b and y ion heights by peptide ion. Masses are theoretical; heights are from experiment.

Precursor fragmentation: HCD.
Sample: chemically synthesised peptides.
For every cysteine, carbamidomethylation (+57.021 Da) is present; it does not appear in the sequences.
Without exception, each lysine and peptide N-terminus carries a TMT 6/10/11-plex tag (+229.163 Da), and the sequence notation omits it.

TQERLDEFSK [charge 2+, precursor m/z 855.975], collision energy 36
331.218	7	b1
376.276	30	y1
459.276	7	b2
463.308	22	y2
486.769	5	b6++
551.291	6	b7++
562.319	38	y7++
588.319	7	b3
610.376	35	y3
626.840	4	y8++
668.341	6	b9++
690.870	6	y9++
739.419	82	y4
744.420	15	b4
854.446	19	y5
967.530	16	y6
972.531	100	b6
1101.574	26	b7
1123.631	6	y7
1252.673	4	y8
1335.674	8	b9

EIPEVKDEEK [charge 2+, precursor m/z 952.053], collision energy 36
359.213	100	b1
376.276	33	y1
472.297	59	b2
505.318	11	y2
603.361	9	y6++
634.361	32	y3
635.376	16	b7++
698.392	12	b4
716.408	53	y8++
749.388	12	y4
772.950	18	y9++
1106.646	15	y5
1205.714	15	y6
1269.745	25	b7
1431.810	52	y8
1544.894	11	y9

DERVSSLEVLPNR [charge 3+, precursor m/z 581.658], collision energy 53
175.119	100	y1
289.162	10	y2
315.674	21	b3++
345.197	77	b1
386.215	54	y3
408.724	8	b5++
452.240	23	b6++
474.240	36	b2
499.299	14	y4
508.782	12	b7++
573.304	21	b8++
598.367	13	y5
622.838	1	b9++
630.341	3	b3
727.410	6	y6
840.494	2	y7
903.473	1	b6
927.526	2	y8
1014.558	2	y9
1016.557	3	b7
1145.600	3	b8

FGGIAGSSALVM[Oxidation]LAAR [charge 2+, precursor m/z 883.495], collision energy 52
175.119	100	y1
246.156	17	y2
317.193	16	y3
377.239	41	b1
430.277	18	y4
434.260	46	b2
491.282	98	b3
604.366	72	b4
675.403	29	b5
732.424	24	b6
819.456	18	b7
860.502	2	y8
906.488	21	b8
977.525	13	b9
1090.609	3	b10

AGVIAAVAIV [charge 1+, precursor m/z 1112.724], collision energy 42
231.170	4	y2
301.207	23	b1
358.229	73	b2
457.297	100	b3
570.381	64	b4
641.418	68	b5
712.456	36	b6
811.524	7	b7
882.561	1	b8

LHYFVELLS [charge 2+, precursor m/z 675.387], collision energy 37
110.071	2	imm. H
219.134	5	y2
343.254	9	b1
395.726	100	b4++
445.260	52	b5++
480.313	60	b2
509.782	77	b6++
566.324	5	b7++
643.377	62	b3
790.445	45	b4
889.513	20	b5
1018.556	35	b6
1131.640	5	b7

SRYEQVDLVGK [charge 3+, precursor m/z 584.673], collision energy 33
237.155	3	b2++
266.686	2	y3++
376.276	7	y1
383.208	13	b4++
433.297	63	y2
447.238	9	b5++
496.772	7	b6++
532.366	31	y3
554.285	100	b7++
610.827	23	b8++
645.450	35	y4
660.361	11	b9++
688.872	1	b10++
760.477	12	y5
765.409	2	b4
859.545	2	y6
893.468	2	b5
992.536	1	b6
1107.563	4	b7
1220.647	2	b8

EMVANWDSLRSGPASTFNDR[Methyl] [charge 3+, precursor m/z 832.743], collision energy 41
189.135	100	y1
304.162	6	y2
359.213	46	b1
418.204	2	y3
490.253	43	b2
565.273	5	y4
589.322	33	b3
611.302	3	y11++
660.359	28	b4
666.321	7	y5
667.844	2	y12++
711.360	41	y13++
716.366	5	b10++
753.353	7	y6
759.882	3	b11++
774.402	31	b5
788.393	5	b12++
824.390	4	y7
872.438	4	b14++
915.954	3	b15++
921.442	12	y8
954.453	4	y17++
960.481	5	b6
978.464	17	y9
1065.496	20	y10
1069.508	5	y19++
1075.508	15	b7
1154.547	4	b19++
1162.540	7	b8

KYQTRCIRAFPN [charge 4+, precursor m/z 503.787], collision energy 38
133.061	11	y1
230.114	100	y2
294.218	21	b1++
375.749	19	b2++
377.182	6	y3
379.238	26	b5+++
432.581	11	b6+++
470.276	25	b7+++
490.302	13	b4++
522.310	25	b8+++
545.989	11	b9+++
595.012	17	b10+++
713.356	9	y11++
717.404	9	y6
877.435	9	y7

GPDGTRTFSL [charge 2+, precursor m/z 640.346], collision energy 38
132.102	6	y1
219.134	24	y2
287.192	29	b1
366.202	2	y3
384.244	2	b2
407.224	27	b6++
457.748	6	b7++
467.250	1	y4
497.254	2	y9++
499.271	100	b3
531.282	8	b8++
556.293	10	b4
574.799	18	b9++
623.351	3	y5
657.341	13	b5
724.399	2	y6
781.420	77	y7
896.447	3	y8
993.500	10	y9

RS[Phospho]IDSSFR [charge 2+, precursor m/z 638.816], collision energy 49
175.119	100	y1
322.187	11	y2
386.271	17	b1
409.219	6	y3
496.251	75	y4
611.278	4	y5
724.362	6	y6

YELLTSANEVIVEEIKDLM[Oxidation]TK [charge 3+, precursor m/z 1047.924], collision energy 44
376.276	39	y1
393.234	30	b1
477.323	17	y2
522.276	100	b2
635.360	70	b3
737.443	2	y4
748.444	51	b4
849.492	23	b5
936.524	14	b6
1007.561	10	b7
1103.624	1	y15++
1121.604	11	b8
1250.647	19	b9
1349.715	8	b10
1462.799	5	b11